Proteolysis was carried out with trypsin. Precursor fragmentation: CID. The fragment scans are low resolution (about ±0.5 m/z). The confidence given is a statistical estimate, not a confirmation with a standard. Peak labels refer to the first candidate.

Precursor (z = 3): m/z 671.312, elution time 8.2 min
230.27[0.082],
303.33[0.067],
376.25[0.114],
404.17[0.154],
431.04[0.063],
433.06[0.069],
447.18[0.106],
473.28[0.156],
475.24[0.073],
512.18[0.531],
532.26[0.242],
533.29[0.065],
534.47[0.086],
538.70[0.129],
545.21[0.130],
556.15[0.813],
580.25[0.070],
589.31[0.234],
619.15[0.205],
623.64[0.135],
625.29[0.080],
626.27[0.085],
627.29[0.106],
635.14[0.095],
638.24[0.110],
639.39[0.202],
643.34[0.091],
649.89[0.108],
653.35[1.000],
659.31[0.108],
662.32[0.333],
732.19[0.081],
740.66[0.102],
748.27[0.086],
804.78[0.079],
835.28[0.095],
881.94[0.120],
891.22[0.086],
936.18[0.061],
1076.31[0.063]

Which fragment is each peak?
y_3 (303.33); y_4 (404.17); b_6^2 (473.28); y_5 (475.24); y_6 (532.26); y_6+i (533.29); y_11^2 (534.47); b_7^2 (538.70); b_8-H2O^2 (580.25); b_3 or b_8^2 (589.31); y_7 (619.15); b_9-H2O^2 (623.64); b_11^2 (740.66); y_8 (748.27); b_13^2 (804.78); y_9 (835.28); b_15-H2O^2 (881.94); b_15^2 (891.22); y_10 (936.18); b_7 (1076.31)

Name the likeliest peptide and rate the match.
(+229.16)-ETENNQMTSESGATAGR [very strong, 99%]

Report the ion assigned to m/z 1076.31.
The ion b_7 gives the peak at m/z 1076.31; it corresponds to the first 7 residues (ETENNQM), charge 1+.

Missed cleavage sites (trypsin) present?
No, none.

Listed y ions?
y3, y4, y5, y6, y7, y8, y9, y10 and y11.